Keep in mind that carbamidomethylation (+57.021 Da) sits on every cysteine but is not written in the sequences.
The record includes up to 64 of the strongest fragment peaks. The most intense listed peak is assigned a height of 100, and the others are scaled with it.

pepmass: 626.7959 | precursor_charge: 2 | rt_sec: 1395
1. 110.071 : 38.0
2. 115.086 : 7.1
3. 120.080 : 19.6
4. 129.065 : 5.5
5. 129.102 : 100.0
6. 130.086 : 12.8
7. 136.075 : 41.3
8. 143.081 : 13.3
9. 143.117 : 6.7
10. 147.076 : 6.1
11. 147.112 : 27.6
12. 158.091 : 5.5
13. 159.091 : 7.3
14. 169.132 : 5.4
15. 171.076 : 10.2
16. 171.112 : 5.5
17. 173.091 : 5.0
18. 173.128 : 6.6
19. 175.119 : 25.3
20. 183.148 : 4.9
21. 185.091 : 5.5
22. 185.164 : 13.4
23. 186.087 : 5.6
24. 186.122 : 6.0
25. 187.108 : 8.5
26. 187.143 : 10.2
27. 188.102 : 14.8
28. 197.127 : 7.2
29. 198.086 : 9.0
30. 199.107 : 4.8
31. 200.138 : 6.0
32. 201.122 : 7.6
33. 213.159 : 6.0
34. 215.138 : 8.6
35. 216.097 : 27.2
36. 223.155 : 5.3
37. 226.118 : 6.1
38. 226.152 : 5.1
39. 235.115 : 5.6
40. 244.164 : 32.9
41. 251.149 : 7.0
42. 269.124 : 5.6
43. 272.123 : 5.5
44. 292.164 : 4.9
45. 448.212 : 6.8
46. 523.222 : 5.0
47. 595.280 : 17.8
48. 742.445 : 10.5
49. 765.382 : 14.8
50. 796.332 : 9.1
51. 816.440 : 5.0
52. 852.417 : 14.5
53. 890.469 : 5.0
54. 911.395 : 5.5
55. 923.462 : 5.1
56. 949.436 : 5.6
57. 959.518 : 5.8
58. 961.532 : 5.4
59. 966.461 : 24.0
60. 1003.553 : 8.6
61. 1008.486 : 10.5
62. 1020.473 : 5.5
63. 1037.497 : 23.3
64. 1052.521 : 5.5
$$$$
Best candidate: NTANSGIFSADR, 0.99
PTMs: none | Molecular formula: C51H81N17O20 | Precursor mass error: -5.7 ppm | Matched intensity: 29% | Backbone bonds with an ion: 7 of 11 | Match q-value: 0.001 | Observed mass: 1251.577 Da | Residues the ladder does not order: N1-T2, G6-I7, S9-D11
Annotated peaks: y1 (175.119) | y4 (448.212) | y5 (595.280) | y7 (765.382) | y8 (852.417) | y9 (966.461) | y10 (1037.497) | b2 (216.097) | y1-17 (158.091) | y9-17 (949.436) | y10-17 (1020.473) | b2-18 (198.086) | b3-18 (269.124) | a2 (188.102) | Imm-F (120.080)

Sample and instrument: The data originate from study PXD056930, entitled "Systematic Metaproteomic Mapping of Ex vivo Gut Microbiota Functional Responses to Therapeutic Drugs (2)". The peptides come from proteins digested with trypsin. The mass spectrometer used was Orbitrap Exploris 480, with HCD as the fragmentation method.